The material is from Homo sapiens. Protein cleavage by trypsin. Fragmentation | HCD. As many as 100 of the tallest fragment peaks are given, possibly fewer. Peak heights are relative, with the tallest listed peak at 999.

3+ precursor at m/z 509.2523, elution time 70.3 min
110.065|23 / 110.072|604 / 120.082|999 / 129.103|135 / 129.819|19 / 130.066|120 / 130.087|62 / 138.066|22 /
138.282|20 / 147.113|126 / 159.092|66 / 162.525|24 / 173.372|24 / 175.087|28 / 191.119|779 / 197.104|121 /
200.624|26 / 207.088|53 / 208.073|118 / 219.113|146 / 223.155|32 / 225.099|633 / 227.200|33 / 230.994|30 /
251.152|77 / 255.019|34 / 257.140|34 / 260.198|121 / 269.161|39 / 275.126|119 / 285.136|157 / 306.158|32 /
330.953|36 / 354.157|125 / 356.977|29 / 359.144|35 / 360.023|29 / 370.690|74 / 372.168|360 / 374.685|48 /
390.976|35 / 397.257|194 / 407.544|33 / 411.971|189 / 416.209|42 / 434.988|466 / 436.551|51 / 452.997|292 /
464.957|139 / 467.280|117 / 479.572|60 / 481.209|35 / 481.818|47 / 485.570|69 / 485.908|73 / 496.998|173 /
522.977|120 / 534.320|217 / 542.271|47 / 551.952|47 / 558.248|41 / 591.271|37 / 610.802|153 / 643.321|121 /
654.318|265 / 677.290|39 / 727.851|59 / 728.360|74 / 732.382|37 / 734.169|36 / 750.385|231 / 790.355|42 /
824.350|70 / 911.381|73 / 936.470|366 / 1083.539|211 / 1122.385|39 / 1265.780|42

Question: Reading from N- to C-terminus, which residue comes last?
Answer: Lysine (K)

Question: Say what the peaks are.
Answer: 110.072 -> imm. H, 120.082 -> imm. F, 129.103 -> y1-H2O, 130.087 -> y1-NH3, 147.113 -> y1, 159.092 -> imm. W, 191.119 -> a2, 197.104 -> internal SH-CO, 207.088 -> internal SH-H2O, 219.113 -> b2, 223.155 -> internal HL-CO, 225.099 -> internal SH, 251.152 -> internal HL, 257.140 -> internal HF-CO, 260.198 -> y2, 275.126 -> internal HH, 285.136 -> internal HF, 354.157 -> internal FSH-H2O, 372.168 -> internal FSH, 397.257 -> y3, 436.551 -> y10^3, 485.570 -> y11^3, 485.908 -> y11^3 M+1, 534.320 -> y4, 542.271 -> y8^2, 558.248 -> internal SHFW, 610.802 -> y9^2, 654.318 -> y10^2, 727.851 -> y11^2, 732.382 -> y6-H2O, 750.385 -> y6, 936.470 -> y7, 1083.539 -> y8

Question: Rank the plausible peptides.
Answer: AFSHFWSEHHLK
Probability correct: 99%